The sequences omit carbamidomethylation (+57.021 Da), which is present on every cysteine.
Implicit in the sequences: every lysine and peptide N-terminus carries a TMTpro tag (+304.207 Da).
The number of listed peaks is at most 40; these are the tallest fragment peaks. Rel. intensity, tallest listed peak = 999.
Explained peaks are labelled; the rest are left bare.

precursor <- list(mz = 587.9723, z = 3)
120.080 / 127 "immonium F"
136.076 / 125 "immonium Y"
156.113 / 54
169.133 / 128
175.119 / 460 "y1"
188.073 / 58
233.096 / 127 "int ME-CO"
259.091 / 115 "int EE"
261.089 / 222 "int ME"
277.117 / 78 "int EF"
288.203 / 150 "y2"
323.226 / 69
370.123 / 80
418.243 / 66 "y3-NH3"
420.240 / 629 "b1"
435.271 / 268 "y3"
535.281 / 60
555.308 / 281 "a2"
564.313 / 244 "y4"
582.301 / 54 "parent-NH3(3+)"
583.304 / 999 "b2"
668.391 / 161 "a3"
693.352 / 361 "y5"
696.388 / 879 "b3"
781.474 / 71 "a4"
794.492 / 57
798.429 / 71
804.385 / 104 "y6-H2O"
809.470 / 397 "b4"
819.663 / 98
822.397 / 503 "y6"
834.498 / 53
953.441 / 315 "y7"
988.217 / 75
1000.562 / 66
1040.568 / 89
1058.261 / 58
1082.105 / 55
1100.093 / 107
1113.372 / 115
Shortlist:
1) DYLLMEEEFIR	firm
PTMs: only the fixed ones | Monoisotopic mass: 1760.8980 Da | Error: -1.6 ppm | Explained intensity: 84% | Backbone bonds with an ion: 10 of 10 | From protein: 26S proteasome regulatory subunit 4 (PSMC1, P62191) | Protein positions: 70-80 | Taxon: Homo sapiens | Observed mass: 1760.895 Da | Stretches of unproven order: none

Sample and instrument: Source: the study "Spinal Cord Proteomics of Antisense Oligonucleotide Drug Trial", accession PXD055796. Species of origin: Homo sapiens. The sample: run type: fraction series; material: spinal cord tissue; extract: high-pH reversed-phase peptide fraction; fraction: 56. Digestion was done with trypsin. Fragment spectra were generated by HCD and measured on Orbitrap Astral.